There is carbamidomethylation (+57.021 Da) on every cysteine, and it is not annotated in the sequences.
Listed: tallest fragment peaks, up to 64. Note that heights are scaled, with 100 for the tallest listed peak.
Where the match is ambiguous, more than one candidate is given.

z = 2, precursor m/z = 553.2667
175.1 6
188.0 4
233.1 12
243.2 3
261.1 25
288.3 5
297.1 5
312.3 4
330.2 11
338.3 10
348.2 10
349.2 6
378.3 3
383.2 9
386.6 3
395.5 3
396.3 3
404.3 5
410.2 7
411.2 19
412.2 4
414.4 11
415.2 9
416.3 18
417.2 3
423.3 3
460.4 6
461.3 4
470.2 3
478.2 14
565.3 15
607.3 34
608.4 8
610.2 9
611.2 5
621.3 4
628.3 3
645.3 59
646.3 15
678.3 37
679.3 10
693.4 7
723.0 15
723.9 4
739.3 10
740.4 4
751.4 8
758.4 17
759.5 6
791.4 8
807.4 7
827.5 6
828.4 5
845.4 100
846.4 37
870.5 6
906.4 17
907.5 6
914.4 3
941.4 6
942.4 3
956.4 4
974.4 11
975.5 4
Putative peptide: MESINDQIR [near certain, 98%]
Molecular formula: C44H76N14O17S; Calculated mass: 1104.5234 Da; Mass error: -4.1 ppm; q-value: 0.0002; Protein's organism: Bdellovibrio bacteriovorus; Order taken from the database: N5-D6
Fragment matches:
845.4	y7
645.3	y5
846.4	y7 isotope
261.1	b2
416.3	y3
758.4	y6
646.3	y5 isotope
233.1	a2
330.2	b3-H2O
414.4	y7-H2O^2+
974.4	y8
348.2	b3
827.5	y7-H2O
759.5	y6 isotope
175.1	y1
288.3	y2
975.5	y8 isotope
956.4	y8-H2O
628.3	y5-NH3
243.2	b2-H2O
417.2	y3 isotope
423.3	y7^2+
914.4	b8-NH3

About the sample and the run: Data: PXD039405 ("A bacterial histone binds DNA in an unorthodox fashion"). The study tests whether the histone-fold protein Bd0055 is an abundant chromatin component in the predatory bacterium Bdellovibrio bacteriovorus. Label-free proteomics was done on whole cell extracts of attack-phase cells and on sucrose-gradient fractions (soluble top fraction versus nucleoid fraction) to measure protein abundance and nucleoid enrichment. This deposit holds whole cell extract runs and top-fraction runs, each in duplicate. The proteins were cleaved with trypsin. Fragmentation by CID. The fragment scans are low resolution (about ±0.5 m/z).